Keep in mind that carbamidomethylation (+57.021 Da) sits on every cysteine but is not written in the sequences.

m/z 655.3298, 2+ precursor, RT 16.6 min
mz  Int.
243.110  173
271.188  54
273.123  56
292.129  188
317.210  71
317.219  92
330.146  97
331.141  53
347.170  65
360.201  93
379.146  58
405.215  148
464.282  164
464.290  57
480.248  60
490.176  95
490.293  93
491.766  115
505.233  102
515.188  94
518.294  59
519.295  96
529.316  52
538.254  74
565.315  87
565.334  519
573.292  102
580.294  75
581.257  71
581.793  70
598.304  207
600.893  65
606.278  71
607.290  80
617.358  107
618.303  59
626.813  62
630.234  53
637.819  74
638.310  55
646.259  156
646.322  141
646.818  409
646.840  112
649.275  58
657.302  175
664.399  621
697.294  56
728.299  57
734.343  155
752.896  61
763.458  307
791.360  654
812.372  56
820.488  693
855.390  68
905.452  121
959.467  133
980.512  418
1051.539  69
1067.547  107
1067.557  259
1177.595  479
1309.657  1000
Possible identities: {"GGQSCGVVTFGIK": 0.99}
PTMs: only the fixed ones; Error: -3.5 ppm; Explained intensity: 57%; From protein: O-acetylhomoserine/O-acetylserine sulfhydrylase (Amuc_0790, B2UQ89); Location: 342-354; Organism: Akkermansia muciniphila; Stretches of unproven order: G11-K13
Peak labels: b3 at 243.11; y3 at 317.22; b4 at 330.15; y4 at 464.29; b5 at 490.18; y5 at 565.33; y11(2+) at 598.30; y12-NH3(2+) at 618.30; y12(2+) at 626.81; b7 at 646.26; precursor-H2O(2+) at 646.32; precursor-NH3(2+) at 646.82; y6 at 664.40; b8-NH3 at 728.30; y7 at 763.46; y8 at 820.49; y9 at 980.51; y10 at 1067.56; y11-H2O at 1177.60; precursor at 1309.66
Another precursor seems to contribute: GSFLLGGATSGDAR, charge 2, m/z 654.83; its peaks: b3 at 292.13; b4 at 405.22; y5 at 505.23; b5 at 518.29; y8 at 734.34; y9 at 791.36

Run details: Species sampled: Akkermansia muciniphila ATCC BAA-835. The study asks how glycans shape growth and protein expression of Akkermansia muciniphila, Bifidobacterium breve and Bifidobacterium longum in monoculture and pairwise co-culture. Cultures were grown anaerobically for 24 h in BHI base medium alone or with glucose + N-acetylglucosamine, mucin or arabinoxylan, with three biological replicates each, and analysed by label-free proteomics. Sample conditions: strain: ATCC BAA-835; treatment: monoculture; medium: BHI base medium; material: cell pellet; time: 24 h. Digestion of the proteins employed trypsin. Data acquired on timsTOF Pro.